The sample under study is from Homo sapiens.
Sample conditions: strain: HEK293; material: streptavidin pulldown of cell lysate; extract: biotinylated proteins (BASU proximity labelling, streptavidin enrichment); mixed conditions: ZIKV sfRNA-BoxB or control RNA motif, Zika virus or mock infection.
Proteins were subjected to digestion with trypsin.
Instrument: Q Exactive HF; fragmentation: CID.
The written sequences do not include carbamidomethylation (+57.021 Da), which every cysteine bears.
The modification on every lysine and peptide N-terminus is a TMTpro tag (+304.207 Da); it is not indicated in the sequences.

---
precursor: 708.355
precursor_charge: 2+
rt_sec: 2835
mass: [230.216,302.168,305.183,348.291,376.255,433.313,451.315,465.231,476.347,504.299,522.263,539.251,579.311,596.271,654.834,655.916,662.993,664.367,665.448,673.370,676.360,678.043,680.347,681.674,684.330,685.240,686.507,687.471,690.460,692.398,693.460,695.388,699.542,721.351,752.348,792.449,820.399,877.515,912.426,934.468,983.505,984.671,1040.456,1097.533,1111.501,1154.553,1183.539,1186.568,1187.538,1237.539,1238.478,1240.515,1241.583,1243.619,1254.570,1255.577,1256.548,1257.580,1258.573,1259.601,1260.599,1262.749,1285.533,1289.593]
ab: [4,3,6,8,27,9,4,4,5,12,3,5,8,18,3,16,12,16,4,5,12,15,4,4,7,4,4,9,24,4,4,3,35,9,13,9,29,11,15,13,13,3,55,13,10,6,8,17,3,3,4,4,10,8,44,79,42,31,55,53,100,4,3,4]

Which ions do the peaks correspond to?
m/z 376.255: b1
m/z 504.299: b3
m/z 539.251: y5
m/z 596.271: y6
m/z 664.367: b4
m/z 721.351: b5
m/z 752.348: y8
m/z 820.399: b6
m/z 912.426: y9
m/z 934.468: b8
m/z 1040.456: y11
m/z 1097.533: b9
m/z 1154.553: b10
m/z 1241.583: b11

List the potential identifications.
AGACGVGGYGSR, 99%